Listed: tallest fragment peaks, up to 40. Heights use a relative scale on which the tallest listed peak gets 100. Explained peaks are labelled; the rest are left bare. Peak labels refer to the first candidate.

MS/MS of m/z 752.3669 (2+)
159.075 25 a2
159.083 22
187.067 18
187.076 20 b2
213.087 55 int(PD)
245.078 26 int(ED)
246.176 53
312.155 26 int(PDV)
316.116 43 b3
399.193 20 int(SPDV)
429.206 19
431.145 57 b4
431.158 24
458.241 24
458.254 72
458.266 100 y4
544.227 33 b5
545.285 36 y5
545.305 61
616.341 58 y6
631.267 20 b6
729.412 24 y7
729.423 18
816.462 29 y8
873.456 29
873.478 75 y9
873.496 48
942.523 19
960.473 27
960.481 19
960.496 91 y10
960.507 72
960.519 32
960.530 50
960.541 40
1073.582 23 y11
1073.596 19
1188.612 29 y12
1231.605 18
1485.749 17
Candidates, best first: {"DAEDLSGSIASPDVK": "99%"}
PTMs: none | Theoretical neutral mass: 1502.7100 Da | Share of listed intensity explained: 53% | Cleavages seen: 10 of 14 | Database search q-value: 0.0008 | Protein match: Protein YIPF4 (YIPF4, Q9BSR8) | Measured neutral mass: 1502.719 Da

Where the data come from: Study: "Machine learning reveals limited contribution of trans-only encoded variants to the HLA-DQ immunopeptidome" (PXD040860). The sample originates from Homo sapiens. Conditions of this sample: run type: fraction series; strain: IHW09090; material: HLA-homozygous B lymphoblastoid cells; medium: RPMI with 15% fetal bovine serum and sodium pyruvate; extract: HLA-DQ-bound peptides (SPVL3 antibody affinity eluate); fraction: RP-HPLC fraction 18. Note that the peptides were measured with no protease digestion. Measured on TripleTOF 5600.